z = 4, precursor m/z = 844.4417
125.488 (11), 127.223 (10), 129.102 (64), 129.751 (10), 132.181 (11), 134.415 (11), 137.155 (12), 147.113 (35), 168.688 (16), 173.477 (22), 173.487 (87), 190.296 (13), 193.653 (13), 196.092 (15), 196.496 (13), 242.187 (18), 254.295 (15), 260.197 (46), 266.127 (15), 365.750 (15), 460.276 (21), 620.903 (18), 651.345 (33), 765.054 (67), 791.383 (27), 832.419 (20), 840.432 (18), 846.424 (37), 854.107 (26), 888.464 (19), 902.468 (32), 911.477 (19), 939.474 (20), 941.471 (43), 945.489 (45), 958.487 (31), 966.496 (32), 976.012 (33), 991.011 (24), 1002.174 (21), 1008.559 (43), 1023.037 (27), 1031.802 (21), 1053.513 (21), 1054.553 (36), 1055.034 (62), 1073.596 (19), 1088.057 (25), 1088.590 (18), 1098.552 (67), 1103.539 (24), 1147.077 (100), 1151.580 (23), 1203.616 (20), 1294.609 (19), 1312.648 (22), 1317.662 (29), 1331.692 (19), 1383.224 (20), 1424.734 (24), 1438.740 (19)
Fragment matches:
147.11,y1+
260.20,y2+
460.28,y4+
945.49,y8+
976.01,y16++
242.19,b2+
941.47,b8+
1054.55,b9+
1424.73,b12+
902.47,b15++
966.50,b16++
1023.04,b17++
1151.58,b19++
939.47,b23+++
129.10,y1-H2O+
ID: KLNQQAEELQEIHEIQLQEKEQEVAELK, 90%
Modifications: none; Molecular formula: C145H240N40O52; Precursor error: +0.3 ppm; Backbone bonds with an ion: 13 of 27; From protein: Golgin subfamily A member 4 (GOLGA4, Q13439); Order taken from the database: K1-L2, N3-E8, Q10-I12, H13-I15, Q18-E19, E21-E23, A25-E26

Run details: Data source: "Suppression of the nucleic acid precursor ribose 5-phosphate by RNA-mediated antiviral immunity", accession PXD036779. Organism of origin: Homo sapiens. Proteins were cut into peptides with trypsin. Acquisition instrument: Orbitrap Fusion.